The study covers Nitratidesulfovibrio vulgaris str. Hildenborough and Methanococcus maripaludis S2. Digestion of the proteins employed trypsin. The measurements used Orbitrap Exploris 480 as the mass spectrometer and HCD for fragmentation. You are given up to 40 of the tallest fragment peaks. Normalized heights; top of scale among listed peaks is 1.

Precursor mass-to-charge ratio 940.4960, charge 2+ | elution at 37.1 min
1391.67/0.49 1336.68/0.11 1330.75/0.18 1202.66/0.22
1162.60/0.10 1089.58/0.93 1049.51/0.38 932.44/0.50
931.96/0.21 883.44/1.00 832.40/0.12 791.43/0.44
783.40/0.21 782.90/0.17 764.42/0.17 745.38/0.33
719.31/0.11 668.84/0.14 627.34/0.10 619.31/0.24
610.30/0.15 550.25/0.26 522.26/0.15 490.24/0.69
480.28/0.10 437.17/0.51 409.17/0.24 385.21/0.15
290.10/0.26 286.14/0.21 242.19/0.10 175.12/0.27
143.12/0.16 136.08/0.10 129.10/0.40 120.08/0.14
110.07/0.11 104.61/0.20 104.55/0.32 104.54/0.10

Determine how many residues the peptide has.
A total of 16 residues.

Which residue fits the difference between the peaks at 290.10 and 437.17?
The spacing comes out at 147.07. That corresponds to phenylalanine (F), residue mass 147.07.

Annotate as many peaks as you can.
[(480.28, "y4"), (764.42, "y6 +HF"), (1089.58, "y9 +PID"), (1202.66, "y10 +I"), (1330.75, "y11 +K"), (290.10, "b3 +SSD"), (437.17, "b4 +F"), (550.25, "b5 +I"), (791.43, "b7 +KI"), (129.10, "y1-H2O"), (409.17, "a4"), (522.26, "a5"), (610.30, "internal PIDHF"), (110.07, "imm. H"), (120.08, "imm. F")]

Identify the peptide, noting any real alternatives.
#1 SSDFIKIPIDHFFSVK	0.90
Another precursor seems to contribute: DFEGNRIPLSFDWER (2+, m/z 940.95): y1 175.12, y3 490.24, b6 719.31, b7 832.40, y8 1049.51, y9 1162.60, b12 1391.67